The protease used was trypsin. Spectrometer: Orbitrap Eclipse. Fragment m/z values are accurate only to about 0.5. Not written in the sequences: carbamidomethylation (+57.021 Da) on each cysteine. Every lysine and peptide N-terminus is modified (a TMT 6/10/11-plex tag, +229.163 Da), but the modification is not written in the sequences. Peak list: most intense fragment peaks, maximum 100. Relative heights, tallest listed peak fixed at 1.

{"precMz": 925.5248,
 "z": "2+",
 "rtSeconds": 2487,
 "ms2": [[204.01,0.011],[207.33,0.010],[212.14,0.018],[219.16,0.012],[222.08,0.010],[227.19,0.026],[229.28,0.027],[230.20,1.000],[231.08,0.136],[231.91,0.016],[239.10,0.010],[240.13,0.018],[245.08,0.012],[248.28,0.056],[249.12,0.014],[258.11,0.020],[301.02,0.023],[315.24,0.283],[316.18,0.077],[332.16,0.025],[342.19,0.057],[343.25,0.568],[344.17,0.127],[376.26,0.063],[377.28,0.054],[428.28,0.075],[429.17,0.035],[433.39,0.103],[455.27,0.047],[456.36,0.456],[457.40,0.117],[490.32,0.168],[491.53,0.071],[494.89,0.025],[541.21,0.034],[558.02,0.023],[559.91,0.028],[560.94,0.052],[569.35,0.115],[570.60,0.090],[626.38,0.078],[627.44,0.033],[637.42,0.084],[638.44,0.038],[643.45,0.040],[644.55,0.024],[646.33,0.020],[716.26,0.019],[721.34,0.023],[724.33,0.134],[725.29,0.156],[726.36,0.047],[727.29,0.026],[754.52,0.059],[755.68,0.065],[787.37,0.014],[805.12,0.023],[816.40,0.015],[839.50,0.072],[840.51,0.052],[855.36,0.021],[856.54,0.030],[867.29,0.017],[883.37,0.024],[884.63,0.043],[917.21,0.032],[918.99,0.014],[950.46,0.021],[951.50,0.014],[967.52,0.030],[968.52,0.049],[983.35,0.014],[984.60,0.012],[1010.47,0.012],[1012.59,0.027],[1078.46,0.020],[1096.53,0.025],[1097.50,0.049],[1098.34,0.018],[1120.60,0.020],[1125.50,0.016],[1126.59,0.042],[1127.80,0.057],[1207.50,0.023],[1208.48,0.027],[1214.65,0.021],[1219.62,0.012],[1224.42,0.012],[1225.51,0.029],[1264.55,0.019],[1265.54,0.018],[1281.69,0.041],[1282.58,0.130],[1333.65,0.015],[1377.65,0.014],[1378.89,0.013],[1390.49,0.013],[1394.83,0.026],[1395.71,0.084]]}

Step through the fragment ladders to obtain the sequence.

The precursor ion at m/z 925.5248 carries charge 2+, so its neutral mass is 1849.035 Da.

Reading the y ions from the C-terminus, with water plus a proton (19.018) as the start:
y1 376.26: +357.24 = K(+229.16)
y2 433.39: +57.13 = G
y3 490.32: +56.93 = G
y4 637.42: +147.10 = F
y5 724.33: +86.91 = S
y6 839.50: +115.17 = D
y7 967.52: +128.02 = Q
y8 1096.53: +129.01 = E
y10 1281.69: +185.16 = a gap (could be A + N, or G + Q, in either order)
y11 1394.83: +113.14 = L/I
How far from the last y ion to MH+? 455.21 = a gap (could be E + P, or L/I + L/I, after taking off the terminal +229.16, in either order)

b ladder, starting at 1.007 for a proton, read from the N-terminus:
b1 343.25: +342.24 = L/I with the terminal +229.16
b2 456.36: +113.11 = L/I
b3 569.35: +112.99 = L/I
b4 626.38: +57.03 = G
b5 754.52: +128.14 = Q
b? 1126.59: +372.07 = a gap consistent with W + W

For the matched peptide, IILGQEQDSFGGK, the calculated mass is 1849.035 Da. The mass differences alone cannot distinguish L from I.

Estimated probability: 99%
Identified fragments:
343.25  b1
456.36  b2
315.24  a1
490.32  y3
724.33  y5
457.40  b2 isotope
569.35  b3
433.39  y2
637.42  y4
626.38  b4
428.28  a2
839.50  y6
376.26  y1
754.52  b5
1126.59  b8
1281.69  y10
638.44  y4 isotope
627.44  b4 isotope
967.52  y7
1394.83  y11
1096.53  y8
1207.50  y9-NH3
950.46  y7-NH3
951.50  y7-NH3 isotope